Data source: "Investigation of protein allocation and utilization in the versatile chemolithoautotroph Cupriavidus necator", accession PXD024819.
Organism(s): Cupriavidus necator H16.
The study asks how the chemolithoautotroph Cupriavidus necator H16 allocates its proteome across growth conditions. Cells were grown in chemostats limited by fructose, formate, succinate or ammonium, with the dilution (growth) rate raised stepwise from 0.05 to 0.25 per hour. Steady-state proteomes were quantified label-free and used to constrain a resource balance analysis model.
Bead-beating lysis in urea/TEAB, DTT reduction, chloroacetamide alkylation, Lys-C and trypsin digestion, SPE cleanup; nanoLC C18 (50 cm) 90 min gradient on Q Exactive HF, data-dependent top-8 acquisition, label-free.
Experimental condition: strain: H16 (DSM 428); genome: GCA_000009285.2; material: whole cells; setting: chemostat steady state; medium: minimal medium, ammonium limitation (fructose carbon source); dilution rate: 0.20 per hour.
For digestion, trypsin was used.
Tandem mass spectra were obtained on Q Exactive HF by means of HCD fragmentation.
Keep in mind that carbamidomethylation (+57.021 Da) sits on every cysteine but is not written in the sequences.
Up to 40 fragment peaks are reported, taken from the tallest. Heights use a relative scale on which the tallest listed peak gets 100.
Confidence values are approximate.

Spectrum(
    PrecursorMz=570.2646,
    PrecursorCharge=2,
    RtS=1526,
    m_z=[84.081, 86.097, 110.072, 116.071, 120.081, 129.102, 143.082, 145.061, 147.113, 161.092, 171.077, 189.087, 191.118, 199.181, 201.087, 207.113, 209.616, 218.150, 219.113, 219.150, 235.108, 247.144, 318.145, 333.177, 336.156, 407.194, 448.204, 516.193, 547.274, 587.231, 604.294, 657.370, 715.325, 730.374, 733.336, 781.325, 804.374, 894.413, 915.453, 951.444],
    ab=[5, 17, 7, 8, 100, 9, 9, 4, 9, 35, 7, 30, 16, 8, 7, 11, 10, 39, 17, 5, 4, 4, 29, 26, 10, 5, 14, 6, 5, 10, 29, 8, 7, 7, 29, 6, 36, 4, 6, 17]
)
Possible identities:
1) TSFAEGVDN[+0.9840]AK - very strong
Modifications: deamidation on N9
Molecular formula: C48H74N12O20
Monoisotopic mass: 1138.5142 Da
Share of listed intensity explained: 81%
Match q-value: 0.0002
From protein: Phasin (phaP1, Q0KBV4)
Organism: Cupriavidus necator
Observed mass: 1138.515 Da
Residues whose order the peaks leave open: T1-S2
Marked peaks: 147.113 [y1] | 218.150 [y2] | 333.177 [y3] | 448.204 [y4] | 547.274 [y5] | 604.294 [y6] | 733.336 [y7] | 804.374 [y8] | 951.444 [y9] | 189.087 [b2] | 336.156 [b3] | 407.194 [b4] | 129.102 [y1-H2O] | 715.325 [y7-H2O] | 171.077 [b2-H2O] | 318.145 [b3-H2O] | 161.092 [a2] | 191.118 [int FA-CO] | 201.087 [int AE] | 207.113 [int SF-CO] | 219.113 [int FA] | 235.108 [int SF] | 84.081 [imm. K-NH3] | 120.081 [imm. F]